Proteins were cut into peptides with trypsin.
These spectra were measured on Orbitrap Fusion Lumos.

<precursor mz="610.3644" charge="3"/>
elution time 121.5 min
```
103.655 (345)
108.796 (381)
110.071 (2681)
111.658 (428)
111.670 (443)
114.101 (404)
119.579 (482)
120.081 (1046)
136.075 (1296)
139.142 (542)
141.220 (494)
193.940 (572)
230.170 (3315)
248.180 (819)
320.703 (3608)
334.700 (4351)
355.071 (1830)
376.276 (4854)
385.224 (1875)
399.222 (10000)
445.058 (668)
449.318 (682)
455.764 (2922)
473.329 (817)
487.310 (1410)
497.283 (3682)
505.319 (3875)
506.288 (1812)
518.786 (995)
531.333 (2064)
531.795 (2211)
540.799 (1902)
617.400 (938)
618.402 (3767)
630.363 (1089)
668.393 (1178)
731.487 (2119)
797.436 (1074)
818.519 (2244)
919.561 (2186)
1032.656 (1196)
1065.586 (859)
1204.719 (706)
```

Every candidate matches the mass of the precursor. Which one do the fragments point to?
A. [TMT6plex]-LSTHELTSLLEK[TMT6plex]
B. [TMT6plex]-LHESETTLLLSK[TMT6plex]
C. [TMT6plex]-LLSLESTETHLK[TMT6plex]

[TMT6plex]-LSTHELTSLLEK[TMT6plex], listed as A. b and y ions matched in the spectrum: 14 for A, 1 for B and 1 for C.

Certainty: 99%
Fragment ions: imm H (110.07), intact tag (230.17), b4^2+ (334.70), y1 (376.28), b5^2+ (399.22), b6^2+ (455.76), y2-18 (487.31), b7-18^2+ (497.28), y2 (505.32), b7^2+ (506.29), b3 (531.33), b8-18^2+ (540.80), y3 (618.40), b4 (668.39), y4 (731.49), b5 (797.44), y5 (818.52), y6 (919.56), y7 (1032.66)